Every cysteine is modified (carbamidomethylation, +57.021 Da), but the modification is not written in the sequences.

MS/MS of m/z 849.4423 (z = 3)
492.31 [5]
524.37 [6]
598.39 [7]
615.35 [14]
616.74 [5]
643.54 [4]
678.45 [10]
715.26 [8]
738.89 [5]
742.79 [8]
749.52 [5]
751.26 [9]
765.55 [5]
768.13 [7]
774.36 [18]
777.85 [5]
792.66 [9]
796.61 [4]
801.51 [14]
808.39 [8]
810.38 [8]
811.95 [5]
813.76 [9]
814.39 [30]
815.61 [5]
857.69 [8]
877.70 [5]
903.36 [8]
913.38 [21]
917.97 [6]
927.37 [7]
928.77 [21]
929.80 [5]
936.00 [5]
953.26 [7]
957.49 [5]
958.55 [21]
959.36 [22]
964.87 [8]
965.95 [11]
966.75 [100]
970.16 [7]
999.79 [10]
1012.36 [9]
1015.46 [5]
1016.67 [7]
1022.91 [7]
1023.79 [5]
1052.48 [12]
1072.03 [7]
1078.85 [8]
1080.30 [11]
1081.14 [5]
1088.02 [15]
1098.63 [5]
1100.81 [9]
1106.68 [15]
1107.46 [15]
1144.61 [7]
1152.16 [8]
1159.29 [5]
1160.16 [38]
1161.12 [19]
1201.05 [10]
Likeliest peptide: VIVESHFDPATSYTAADVQAALLK, probability 99%
Modified residues: none
Elemental formula: C115H180N28O37
Mass error: -0.5 ppm
Explained intensity: 19%
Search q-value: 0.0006
Organism: Gallus gallus
Precursor neutral mass: 2545.305 Da
Residues the ladder does not order: V1-Y13
Peaks accounted for:
492.31 [5] unknown
524.37 [6] unknown
598.39 [7] unknown
615.35 [14] unknown
616.74 [5] unknown
643.54 [4] y6
678.45 [10] unknown
715.26 [8] b13-H2O 2+
738.89 [5] unknown
742.79 [8] y7
749.52 [5] unknown
751.26 [9] unknown
765.55 [5] unknown
768.13 [7] unknown
774.36 [18] unknown
777.85 [5] unknown
792.66 [9] unknown
796.61 [4] unknown
801.51 [14] unknown
808.39 [8] unknown
810.38 [8] b15 2+ or y16 2+
811.95 [5] unknown
813.76 [9] unknown
814.39 [30] unknown
815.61 [5] unknown
857.69 [8] y8
877.70 [5] unknown
903.36 [8] b17 2+
913.38 [21] unknown
917.97 [6] unknown
927.37 [7] unknown
928.77 [21] y9
929.80 [5] y9 isotope
936.00 [5] unknown
953.26 [7] unknown
957.49 [5] unknown
958.55 [21] unknown
959.36 [22] unknown
964.87 [8] unknown
965.95 [11] unknown
966.75 [100] unknown
970.16 [7] unknown
999.79 [10] y10
1012.36 [9] unknown
1015.46 [5] unknown
1016.67 [7] b19 2+
1022.91 [7] unknown
1023.79 [5] unknown
1052.48 [12] b20 2+
1072.03 [7] unknown
1078.85 [8] unknown
1080.30 [11] unknown
1081.14 [5] unknown
1088.02 [15] b21 2+
1098.63 [5] unknown
1100.81 [9] y11
1106.68 [15] unknown
1107.46 [15] unknown
1144.61 [7] unknown
1152.16 [8] unknown
1159.29 [5] unknown
1160.16 [38] unknown
1161.12 [19] unknown
1201.05 [10] b23 2+

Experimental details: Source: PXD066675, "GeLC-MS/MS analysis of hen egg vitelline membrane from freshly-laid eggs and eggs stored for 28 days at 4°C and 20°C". Sample organism: Gallus gallus. Recorded for this sample: strain: Lohmann Tradition laying hens; material: egg vitelline membrane; time: 28 days storage; treatment: storage at 4 °C. The protease used was trypsin. The mass spectrometer was LTQ Orbitrap Velos. Fragment tolerance: 0.5 m/z.